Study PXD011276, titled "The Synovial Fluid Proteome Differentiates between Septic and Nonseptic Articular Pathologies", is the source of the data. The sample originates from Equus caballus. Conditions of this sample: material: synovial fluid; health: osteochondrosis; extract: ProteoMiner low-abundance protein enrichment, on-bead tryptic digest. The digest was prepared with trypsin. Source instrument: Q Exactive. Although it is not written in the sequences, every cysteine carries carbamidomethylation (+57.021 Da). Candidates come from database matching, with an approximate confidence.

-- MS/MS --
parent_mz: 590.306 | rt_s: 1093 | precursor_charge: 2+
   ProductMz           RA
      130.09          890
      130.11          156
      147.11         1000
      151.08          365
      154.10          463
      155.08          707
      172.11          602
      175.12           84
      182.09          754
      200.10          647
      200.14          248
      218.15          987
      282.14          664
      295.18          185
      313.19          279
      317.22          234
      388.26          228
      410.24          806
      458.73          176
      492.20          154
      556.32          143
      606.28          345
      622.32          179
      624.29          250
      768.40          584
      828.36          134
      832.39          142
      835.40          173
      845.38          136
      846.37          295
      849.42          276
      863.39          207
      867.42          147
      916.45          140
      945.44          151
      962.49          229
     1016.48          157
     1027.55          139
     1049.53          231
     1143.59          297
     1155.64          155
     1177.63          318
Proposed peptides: {"QAISRPDAVAK, carrying an aluminium ion in place of three protons (+23.958 Da) at an undetermined site": "probable"}
From protein: Ig mu chain C region (IGHM, A0A3Q2H908)
Peaks accounted for:
147.11: y1
218.15: y2
317.22: y3
388.26: y4
624.29: y6
867.42: y8
200.10: b2
313.19: b3
556.32: b5
863.39: b8
130.09: y1-NH3
200.14: y2-H2O
606.28: y6-H2O
849.42: y8-H2O
962.49: y9-H2O
182.09: b2-H2O
295.18: b3-H2O
845.38: b8-H2O
846.37: b8-NH3
945.44: b9-NH3
1016.48: b10-NH3
172.11: a2
835.40: a8